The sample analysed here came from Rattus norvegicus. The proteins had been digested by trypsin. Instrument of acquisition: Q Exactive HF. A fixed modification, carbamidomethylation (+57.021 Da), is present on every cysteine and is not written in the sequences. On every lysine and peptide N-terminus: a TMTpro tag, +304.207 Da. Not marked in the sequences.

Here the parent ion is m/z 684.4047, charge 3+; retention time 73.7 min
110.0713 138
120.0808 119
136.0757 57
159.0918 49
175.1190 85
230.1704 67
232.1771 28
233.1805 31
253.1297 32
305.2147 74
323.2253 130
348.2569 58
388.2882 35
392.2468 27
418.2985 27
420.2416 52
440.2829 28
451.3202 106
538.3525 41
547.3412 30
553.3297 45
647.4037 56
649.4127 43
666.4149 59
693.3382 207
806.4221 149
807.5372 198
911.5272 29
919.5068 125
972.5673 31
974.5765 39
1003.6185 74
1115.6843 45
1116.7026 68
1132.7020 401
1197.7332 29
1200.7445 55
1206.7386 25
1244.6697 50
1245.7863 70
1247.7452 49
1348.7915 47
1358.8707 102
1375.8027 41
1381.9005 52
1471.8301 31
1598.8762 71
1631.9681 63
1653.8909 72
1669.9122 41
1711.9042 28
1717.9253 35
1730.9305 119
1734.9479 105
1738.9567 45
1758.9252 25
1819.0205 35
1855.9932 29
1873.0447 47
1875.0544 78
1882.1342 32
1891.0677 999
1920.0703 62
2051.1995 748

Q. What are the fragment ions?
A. 175.1190 y1 +R; 807.5372 y4 +SLK; 1132.7020 y7 +PLD; 1245.7863 y8 +L; 1358.8707 y9 +L; 1631.9681 y12 +SAD; 420.2416 b1 +D; 693.3382 b4 +SAD; 806.4221 b5 +L; 919.5068 b6 +L; 1244.6697 b9 +PLD; 1115.6843 y7-NH3; 392.2468 a1; 2051.1995 precursor; 305.2147 cleaved tag

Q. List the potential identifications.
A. DSADLLPLDSLKR (confidence 99%)

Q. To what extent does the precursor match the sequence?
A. The m/z should be 684.4046 in theory, so the error is +0.2 ppm.

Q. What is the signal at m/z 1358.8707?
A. Peak at m/z 1358.8707, assigned y9: the last 9 residues (LLPLDSLKR), charge 1+.

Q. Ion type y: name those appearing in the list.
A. y1, y4, y7, y8, y9 and y12.

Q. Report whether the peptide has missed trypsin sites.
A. 1, namely after K12.